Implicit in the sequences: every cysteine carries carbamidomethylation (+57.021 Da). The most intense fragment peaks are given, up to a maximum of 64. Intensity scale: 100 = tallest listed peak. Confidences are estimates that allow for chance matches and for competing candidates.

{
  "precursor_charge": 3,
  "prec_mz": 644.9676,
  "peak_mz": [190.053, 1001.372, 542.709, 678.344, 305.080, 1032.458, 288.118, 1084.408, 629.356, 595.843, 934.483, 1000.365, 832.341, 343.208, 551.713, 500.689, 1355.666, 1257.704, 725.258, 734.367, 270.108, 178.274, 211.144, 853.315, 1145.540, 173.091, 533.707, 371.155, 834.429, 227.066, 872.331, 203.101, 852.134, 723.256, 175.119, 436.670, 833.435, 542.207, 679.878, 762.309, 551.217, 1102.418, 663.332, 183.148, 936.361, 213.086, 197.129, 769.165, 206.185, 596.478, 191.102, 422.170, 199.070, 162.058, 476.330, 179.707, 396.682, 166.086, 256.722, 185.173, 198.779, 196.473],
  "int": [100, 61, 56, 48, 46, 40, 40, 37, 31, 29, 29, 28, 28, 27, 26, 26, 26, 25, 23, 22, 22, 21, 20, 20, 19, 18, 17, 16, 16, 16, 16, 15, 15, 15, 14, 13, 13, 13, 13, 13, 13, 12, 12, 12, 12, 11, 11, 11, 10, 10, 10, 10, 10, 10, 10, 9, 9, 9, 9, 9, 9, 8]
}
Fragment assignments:
- 175.119: y1 +R
- 343.208: y3 +PA
- 832.341: y7
- 1032.458: y9 +TV
- 1145.540: y10 +L
- 1355.666: y12 +PL
- 678.344: y12 2+
- 190.053: b1 +[Acetyl]-M[Oxidation]
- 305.080: b2 +D
- 663.332: y6-H3PO4
- 734.367: y7-H3PO4
- 833.435: y8-H3PO4
- 934.483: y9-H3PO4
- 1257.704: y12-H3PO4
- 629.356: y12-H3PO4 2+
- 679.878: y13-H3PO4 2+
- 162.058: a1
- 270.108: internal DAT-H2O
- 288.118: internal DAT
Candidate sequences: {"[Acetyl]-M[Oxidation]DATTPLLTVANS[Phospho]HPAR": "99%"}
Calculated mass: 1931.8812 Da
Error: -0.1 ppm
Matched intensity: 43%
Bonds covered: 8 of 16
Observed mass: 1931.881 Da

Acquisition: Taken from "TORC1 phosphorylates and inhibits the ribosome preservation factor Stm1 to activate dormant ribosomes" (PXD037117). Species in the dataset: Saccharomyces cerevisiae and Homo sapiens. Measurements were performed with Orbitrap Fusion Lumos as the instrument.